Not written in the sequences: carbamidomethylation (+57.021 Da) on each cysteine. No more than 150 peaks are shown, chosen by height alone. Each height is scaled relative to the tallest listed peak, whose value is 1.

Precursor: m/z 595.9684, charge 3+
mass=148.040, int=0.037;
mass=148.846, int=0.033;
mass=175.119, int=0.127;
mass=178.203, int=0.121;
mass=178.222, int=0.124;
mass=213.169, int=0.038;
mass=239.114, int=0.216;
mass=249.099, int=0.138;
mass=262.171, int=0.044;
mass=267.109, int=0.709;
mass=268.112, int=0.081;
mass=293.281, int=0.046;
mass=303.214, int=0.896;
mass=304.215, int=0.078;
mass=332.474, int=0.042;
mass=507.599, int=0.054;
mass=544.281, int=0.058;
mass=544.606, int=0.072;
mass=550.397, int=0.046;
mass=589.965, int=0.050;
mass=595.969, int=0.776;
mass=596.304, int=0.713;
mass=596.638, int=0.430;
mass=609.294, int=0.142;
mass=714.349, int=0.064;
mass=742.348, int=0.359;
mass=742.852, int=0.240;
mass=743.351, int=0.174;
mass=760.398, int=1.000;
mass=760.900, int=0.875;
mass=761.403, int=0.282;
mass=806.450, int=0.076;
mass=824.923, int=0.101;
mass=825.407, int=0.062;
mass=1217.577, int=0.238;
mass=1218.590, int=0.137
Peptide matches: {"HEPHEHGRPPPPDKR": "90%"}
Modifications: none
Chemical formula: C77H116N28O22
Calculated mass: 1784.8819 Da
Error: +0.8 ppm
Explained intensity: 85%
Termini: one end was not made by the enzyme
Fragment ions:
  760.398 y13²⁺
  303.214 y2
  760.900 y13²⁺ 13C
  595.969 precursor³⁺
  596.304 precursor³⁺ 13C
  267.109 b2
  596.638 precursor³⁺ 13C2
  742.348 b13²⁺
  761.403 y13²⁺ 13C2
  742.852 b13²⁺ 13C
  239.114 a2
  743.351 b13²⁺ 13C2
  249.099 b2-H2O
  175.119 y1
  824.923 y14²⁺
  268.112 b2 13C
  304.215 y2 13C
  806.450 y7
  714.349 internal PHEHGR
  589.965 precursor-H2O³⁺

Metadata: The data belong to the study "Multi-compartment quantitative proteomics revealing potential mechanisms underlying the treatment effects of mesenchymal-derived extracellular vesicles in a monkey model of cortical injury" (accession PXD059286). Biological source: Macaca mulatta. The sample: material: depleted plasma; health: cortical injury of primary motor cortex; time: 14 days after injury (before second infusion). Cleaved with trypsin. The fragmentation method was HCD, and the measurements were made on Orbitrap Fusion Lumos.